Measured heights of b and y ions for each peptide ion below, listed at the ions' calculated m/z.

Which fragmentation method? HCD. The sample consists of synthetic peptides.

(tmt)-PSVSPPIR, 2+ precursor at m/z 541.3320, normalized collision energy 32
600.355 | 100 <b4>
175.119 | 91 <y1>
907.545 | 53 <b7>
513.323 | 30 <b3>
482.309 | 23 <y4>
755.441 | 22 <y7>
569.341 | 18 <y5>
668.409 | 11 <y6>
414.255 | 10 <b2>
288.203 | 5 <y2>

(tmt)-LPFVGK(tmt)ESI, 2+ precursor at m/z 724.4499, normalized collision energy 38
343.254 | 100 <b1>
1105.646 | 81 <y8>
762.456 | 28 <y5>
861.524 | 15 <y6>
553.326 | 9 <y8(2+)>
587.375 | 9 <b3>
615.387 | 9 <b7(2+)>
686.444 | 7 <b4>
1008.593 | 7 <y7>
705.434 | 6 <y4>
658.903 | 5 <b8(2+)>
550.865 | 4 <b6(2+)>
440.307 | 3 <b2>
743.465 | 1 <b5>

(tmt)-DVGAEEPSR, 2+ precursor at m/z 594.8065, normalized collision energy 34
359.204 | 100 <y3>
830.409 | 67 <b6>
701.367 | 48 <b5>
345.197 | 44 <b1>
488.246 | 41 <y4>
175.119 | 31 <y1>
844.416 | 21 <y8>
572.324 | 18 <b4>
745.348 | 16 <y7>
444.266 | 15 <b2>
501.287 | 7 <b3>
1014.494 | 6 <b8>
617.289 | 4 <y5>
688.326 | 3 <y6>
262.151 | 1 <y2>
927.462 | 1 <b7>

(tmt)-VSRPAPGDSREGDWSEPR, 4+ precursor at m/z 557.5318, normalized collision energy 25
652.652 | 100 <b16(3+)>
272.172 | 56 <y2>
505.285 | 53 <b8(2+)>
609.779 | 43 <y10(2+)>
518.601 | 26 <b13(3+)>
674.326 | 9 <y5>
286.690 | 6 <b3(2+)>
744.329 | 5 <y13(2+)>
828.374 | 4 <y15(2+)>
175.119 | 2 <y1>
370.734 | 1 <b5(2+)>
418.237 | 1 <b10(3+)>
488.246 | 1 <y4>
496.555 | 1 <y13(3+)>

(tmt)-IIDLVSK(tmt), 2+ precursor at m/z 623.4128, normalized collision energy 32
571.365 | 100 <b3>
675.460 | 83 <y4>
903.571 | 74 <y6>
343.254 | 72 <b1>
463.308 | 46 <y2>
790.487 | 44 <y5>
783.518 | 35 <b5>
456.338 | 32 <b2>
684.449 | 32 <b4>
562.376 | 30 <y3>
376.276 | 17 <y1>
870.550 | 9 <b6>

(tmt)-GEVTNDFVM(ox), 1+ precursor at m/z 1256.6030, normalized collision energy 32
845.420 | 100 <b6>
992.489 | 52 <b7>
1091.557 | 33 <b8>
416.234 | 24 <b2>
515.303 | 22 <b3>
616.350 | 16 <b4>
730.393 | 14 <b5>
287.192 | 3 <b1>
265.122 | 2 <y2>
166.053 | 1 <y1>

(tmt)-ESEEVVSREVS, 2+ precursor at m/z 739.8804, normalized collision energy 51
704.330 | 100 <b4>
575.287 | 58 <b3>
359.213 | 26 <b1>
803.398 | 19 <b5>
446.245 | 18 <b2>
490.262 | 4 <y4>
577.294 | 4 <y5>
902.467 | 4 <b6>
106.050 | 2 <y1>
205.118 | 2 <y2>
904.473 | 2 <y8>
989.499 | 2 <b7>
1120.548 | 1 <y10>

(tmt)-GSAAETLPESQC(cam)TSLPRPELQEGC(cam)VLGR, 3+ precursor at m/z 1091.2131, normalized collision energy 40
746.388 | 100 <b6>
645.341 | 81 <b5>
859.472 | 74 <b7>
516.298 | 47 <b4>
445.261 | 42 <b3>
661.345 | 41 <y6>
175.119 | 37 <y1>
1257.626 | 35 <y11>
374.224 | 33 <b2>
1031.530 | 22 <y9>
287.192 | 21 <b1>
1085.568 | 15 <b9>
232.140 | 14 <y2>
345.224 | 11 <y3>
1094.036 | 9 <y19(2+)>
755.893 | 8 <y13(2+)>
790.388 | 7 <y7>
918.446 | 7 <y8>
444.293 | 6 <y4>
1241.626 | 6 <b21(2+)>
604.324 | 4 <y5>
812.435 | 4 <y14(2+)>
1160.573 | 4 <y10>
1172.600 | 4 <b10>
1300.658 | 4 <b11>
1414.673 | 4 <b24(2+)>
906.475 | 3 <y16(2+)>
956.525 | 3 <b8>
986.491 | 3 <y17(2+)>
1050.520 | 3 <y18(2+)>
1263.626 | 3 <y22(2+)>
1314.149 | 3 <y23(2+)>
1549.260 | 3 <b27(2+)>
855.951 | 2 <y15(2+)>
1306.147 | 2 <b22(2+)>

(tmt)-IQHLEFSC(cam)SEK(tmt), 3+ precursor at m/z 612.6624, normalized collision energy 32
425.753 | 100 <b5(2+)>
608.372 | 62 <b3>
304.690 | 59 <b3(2+)>
839.413 | 58 <y5>
592.350 | 54 <y3>
376.276 | 41 <y1>
752.381 | 37 <y4>
471.313 | 34 <b2>
986.481 | 34 <y6>
361.232 | 31 <b4(2+)>
499.287 | 27 <b6(2+)>
505.318 | 25 <y2>
1115.524 | 18 <y7>
850.498 | 15 <b5>
542.803 | 14 <b7(2+)>
721.456 | 14 <b4>
343.254 | 11 <b1>
376.694 | 5 <y4(2+)>
997.567 | 4 <b6>
622.818 | 3 <b8(2+)>
420.210 | 2 <y5(2+)>
493.744 | 2 <y6(2+)>
1084.599 | 2 <b7>
614.808 | 1 <y8(2+)>
730.856 | 1 <b10(2+)>
1228.608 | 1 <y8>

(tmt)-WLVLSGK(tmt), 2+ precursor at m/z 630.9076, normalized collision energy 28
633.413 | 100 <y4>
628.402 | 86 <b3>
416.250 | 72 <b1>
529.334 | 69 <b2>
520.329 | 67 <y3>
732.482 | 59 <y5>
845.566 | 59 <y6>
741.486 | 40 <b4>
433.297 | 36 <y2>
828.518 | 21 <b5>
376.276 | 9 <y1>
885.540 | 4 <b6>

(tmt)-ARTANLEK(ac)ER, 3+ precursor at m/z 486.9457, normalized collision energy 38
175.119 | 100 <y1>
474.267 | 66 <y3>
603.310 | 48 <y4>
493.285 | 45 <b7(2+)>
716.394 | 18 <y5>
304.162 | 17 <y2>
229.158 | 16 <b2(2+)>
372.222 | 16 <b5(2+)>
578.338 | 15 <b8(2+)>
301.207 | 13 <b1>
428.764 | 12 <b6(2+)>
830.437 | 12 <y6>
642.859 | 11 <b9(2+)>
985.563 | 6 <b7>
901.474 | 5 <y7>
315.200 | 4 <b4(2+)>
743.436 | 4 <b5>
279.682 | 3 <b3(2+)>
302.158 | 3 <y4(2+)>

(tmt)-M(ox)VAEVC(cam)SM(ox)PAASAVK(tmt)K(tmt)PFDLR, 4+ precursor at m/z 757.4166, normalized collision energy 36
929.569 | 100 <y13(2+)>
288.203 | 76 <y2>
676.354 | 46 <b4>
775.422 | 28 <b5>
620.049 | 27 <y13(3+)>
845.524 | 19 <y11(2+)>
810.006 | 11 <y10(2+)>
881.043 | 10 <y12(2+)>
547.311 | 9 <b3>
935.453 | 8 <b6>
1022.485 | 8 <b7>
175.119 | 7 <y1>
476.274 | 7 <b2>
647.351 | 6 <y5>
766.490 | 4 <y9(2+)>
377.206 | 3 <b1>
751.415 | 3 <y16(3+)>
1046.603 | 3 <y15(2+)>
1169.520 | 3 <b8>
669.060 | 2 <y14(3+)>
681.437 | 2 <y7(2+)>
730.971 | 2 <y8(2+)>
913.821 | 2 <b19(3+)>
1003.087 | 2 <y14(2+)>
1126.618 | 2 <y16(2+)>
564.019 | 1 <y11(3+)>
698.071 | 1 <y15(3+)>
951.516 | 1 <b20(3+)>
1361.867 | 1 <y7>

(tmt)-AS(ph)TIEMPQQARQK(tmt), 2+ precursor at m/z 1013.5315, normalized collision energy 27
1084.642 | 100 <y7>
811.380 | 75 <b5>
1215.683 | 58 <y8>
468.206 | 40 <b2>
1344.726 | 29 <y9>
682.337 | 28 <b4>
779.932 | 27 <y11(2+)>
301.207 | 26 <b1>
376.276 | 21 <y1>
608.345 | 16 <y8(2+)>
1558.857 | 16 <y11>
504.334 | 15 <y2>
731.473 | 15 <y4>
863.431 | 13 <y12(2+)>
660.435 | 11 <y3>
859.531 | 10 <y5>
825.897 | 9 <b12(2+)>
1457.810 | 9 <y10>
569.253 | 8 <b3>
729.408 | 6 <y10(2+)>